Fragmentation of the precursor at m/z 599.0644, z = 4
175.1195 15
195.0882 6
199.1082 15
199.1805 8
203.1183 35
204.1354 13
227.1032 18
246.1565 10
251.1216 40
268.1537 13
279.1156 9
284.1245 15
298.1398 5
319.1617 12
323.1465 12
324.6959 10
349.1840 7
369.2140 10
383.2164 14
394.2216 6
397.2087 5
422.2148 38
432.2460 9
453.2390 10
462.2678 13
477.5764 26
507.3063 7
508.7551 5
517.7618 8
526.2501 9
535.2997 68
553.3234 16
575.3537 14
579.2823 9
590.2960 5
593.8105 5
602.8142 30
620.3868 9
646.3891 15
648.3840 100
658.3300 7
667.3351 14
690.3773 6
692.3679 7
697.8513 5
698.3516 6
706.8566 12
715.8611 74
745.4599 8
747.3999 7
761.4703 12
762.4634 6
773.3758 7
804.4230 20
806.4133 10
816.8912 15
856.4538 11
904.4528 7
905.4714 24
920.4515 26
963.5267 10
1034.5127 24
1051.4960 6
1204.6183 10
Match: HGQVLLISDPEGLETGGHGIHAR [0.99]
Modifications: none | Theoretical neutral mass: 2392.2248 Da | Bond coverage: 19 of 22 | Protein match: Glutamine--fructose-6-phosphate aminotransferase [isomerizing] (glmS, A1AZN7) | Position in protein: 536-558 | Organism: Paracoccus denitrificans | Measured neutral mass: 2392.228 Da | Order not fixed by the main ion series: H1-G2, G12-L13, G19-I20
Assigned peaks: y1 at 175.1195, b2 at 195.0882, internal PE-CO at 199.1082, internal PE at 227.1032, y2 at 246.1565, b5(2+) at 268.1537, internal PEG at 284.1245, b3 at 323.1465, b6(2+) at 324.6959, y3 at 383.2164, a4 at 394.2216, internal PEGL at 397.2087, b4 at 422.2148, y9(2+) at 453.2390, y14(3+) at 477.5764, a5 at 507.3063, y10-H2O(2+) at 508.7551, y10(2+) at 517.7618, internal PEGLE at 526.2501, b5 at 535.2997, y5 at 553.3234, y12-H2O(2+) at 593.8105, y12(2+) at 602.8142, a6 at 620.3868, b6 at 648.3840, y13-H2O(2+) at 658.3300, y13(2+) at 667.3351, y6 at 690.3773, y14-H2O(2+) at 706.8566, y14(2+) at 715.8611, y7 at 747.3999, b7 at 761.4703, y15(2+) at 773.3758, y8 at 804.4230, y16(2+) at 816.8912, y9 at 905.4714, b9 at 963.5267, y10 at 1034.5127, y12 at 1204.6183

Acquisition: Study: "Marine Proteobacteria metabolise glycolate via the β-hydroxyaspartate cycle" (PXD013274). Sample source (organism): Paracoccus denitrificans PD1222. Sample conditions: strain: PD1222; material: cells; time: mid-exponential phase; extract: SDS lysate, tryptic peptides (SP3). Digestion: trypsin. Instrument = Q Exactive.